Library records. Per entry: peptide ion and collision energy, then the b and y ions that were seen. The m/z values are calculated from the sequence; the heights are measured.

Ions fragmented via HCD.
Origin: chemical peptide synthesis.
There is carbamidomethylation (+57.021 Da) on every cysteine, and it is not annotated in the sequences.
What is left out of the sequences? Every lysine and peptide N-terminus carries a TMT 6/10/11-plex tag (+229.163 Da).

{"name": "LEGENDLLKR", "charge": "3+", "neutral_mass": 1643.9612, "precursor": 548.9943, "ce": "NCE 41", "peakList": [[175.119, 539, "y1"], [266.692, 30, "y2 2+"], [323.234, 40, "y3 2+"], [343.254, 260, "b1"], [379.776, 999, "y4 2+"], [437.290, 40, "y5 2+"], [472.297, 290, "b2"], [494.311, 150, "y6 2+"], [529.318, 220, "b3"], [532.377, 40, "y2"], [558.832, 20, "y7 2+"], [587.343, 200, "y8 2+"], [645.461, 40, "y3"], [651.864, 200, "y9 2+"], [658.361, 330, "b4"], [735.932, 170, "b9 2+"], [758.545, 60, "y4"], [772.404, 160, "b5"], [873.572, 20, "y5"], [887.431, 819, "b6"], [987.615, 40, "y6"], [1000.515, 120, "b7"], [1113.599, 80, "b8"], [1173.679, 60, "y8"], [1302.721, 50, "y9"]]}

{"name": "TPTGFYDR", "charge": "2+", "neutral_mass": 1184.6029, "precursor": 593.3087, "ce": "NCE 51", "peakList": [[175.119, 999, "y1"], [290.146, 60, "y2"], [331.218, 500, "b1"], [453.209, 40, "y3"], [529.318, 100, "b3"], [586.340, 210, "b4"], [600.278, 30, "y4"], [657.299, 60, "y5"], [733.408, 20, "b5"], [758.347, 40, "y6"], [855.400, 40, "y7"]]}

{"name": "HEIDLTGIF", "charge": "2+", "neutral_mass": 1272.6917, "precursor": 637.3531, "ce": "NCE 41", "peakList": [[166.086, 100, "y1"], [279.170, 20, "y2"], [362.695, 599, "b4 2+"], [367.229, 250, "b1"], [419.237, 20, "b5 2+"], [469.761, 10, "b6 2+"], [496.272, 519, "b2"], [498.272, 40, "b7 2+"], [609.356, 200, "b3"], [724.383, 999, "b4"], [837.467, 120, "b5"], [938.514, 50, "b6"], [995.536, 120, "b7"]]}

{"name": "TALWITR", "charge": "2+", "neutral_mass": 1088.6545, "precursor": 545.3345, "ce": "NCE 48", "peakList": [[175.119, 559, "y1"], [276.167, 120, "y2"], [331.218, 240, "b1"], [389.251, 60, "y3"], [402.255, 779, "b2"], [515.339, 999, "b3"], [575.330, 70, "y4"], [688.414, 40, "y5"], [701.418, 210, "b4"], [759.451, 60, "y6"], [814.502, 20, "b5"]]}

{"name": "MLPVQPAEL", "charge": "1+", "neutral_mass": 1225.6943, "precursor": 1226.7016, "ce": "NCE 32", "peakList": [[332.182, 20, "y3"], [361.211, 539, "b1"], [429.234, 200, "y4"], [474.295, 999, "b2"], [557.293, 30, "y5"], [571.348, 110, "b3"], [670.416, 470, "b4"], [753.414, 110, "y7"], [798.474, 739, "b5"], [866.498, 60, "y8"], [895.527, 20, "b6"], [966.564, 70, "b7"], [1095.607, 100, "b8"]]}

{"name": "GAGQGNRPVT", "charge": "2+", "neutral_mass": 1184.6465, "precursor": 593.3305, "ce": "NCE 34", "peakList": [[287.192, 80, "b1"], [316.187, 130, "y3"], [358.229, 130, "b2"], [415.250, 70, "b3"], [435.741, 999, "b7 2+"], [472.288, 30, "y4"], [484.267, 70, "b8 2+"], [533.801, 440, "b9 2+"], [543.309, 410, "b4"], [600.330, 80, "b5"], [643.352, 60, "y6"], [714.373, 100, "b6"], [828.432, 90, "y8"], [899.469, 30, "y9"]]}

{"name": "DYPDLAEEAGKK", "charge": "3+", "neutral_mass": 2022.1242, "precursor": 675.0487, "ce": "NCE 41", "peakList": [[345.197, 999, "b1"], [376.276, 280, "y1"], [395.781, 70, "y3 2+"], [431.300, 180, "y4 2+"], [495.821, 100, "y5 2+"], [508.260, 390, "b2"], [560.342, 70, "y6 2+"], [595.861, 90, "y7 2+"], [605.313, 40, "b3"], [652.403, 170, "y8 2+"], [709.916, 30, "y9 2+"], [720.340, 749, "b4"], [733.534, 30, "y2"], [758.443, 230, "y10 2+"], [790.555, 100, "y3"], [824.435, 10, "b11 2+"], [833.424, 230, "b5"], [839.974, 70, "y11 2+"], [861.592, 130, "y4"], [904.461, 130, "b6"], [990.635, 80, "y5"], [1033.504, 100, "b7"], [1119.677, 80, "y6"], [1162.547, 90, "b8"], [1190.714, 80, "y7"], [1233.584, 40, "b9"], [1290.605, 20, "b10"], [1303.799, 30, "y8"], [1418.826, 20, "y9"], [1515.878, 20, "y10"]]}

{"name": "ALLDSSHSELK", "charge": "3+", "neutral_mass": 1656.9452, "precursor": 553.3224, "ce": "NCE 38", "peakList": [[301.207, 120, "b1"], [376.276, 999, "y1"], [414.291, 190, "b2"], [421.750, 90, "y5 2+"], [465.266, 70, "y6 2+"], [477.266, 60, "b7 2+"], [489.360, 490, "y2"], [508.782, 50, "y7 2+"], [520.782, 140, "b8 2+"], [527.375, 150, "b3"], [585.304, 90, "b9 2+"], [618.402, 380, "y3"], [641.846, 50, "b10 2+"], [642.402, 509, "b4"], [705.434, 819, "y4"], [729.434, 330, "b5"], [816.466, 450, "b6"]]}

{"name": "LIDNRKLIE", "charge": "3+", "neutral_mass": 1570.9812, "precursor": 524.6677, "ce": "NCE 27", "peakList": [[501.319, 999, "y6 2+"], [571.365, 450, "b3"], [615.374, 10, "y8 2+"]]}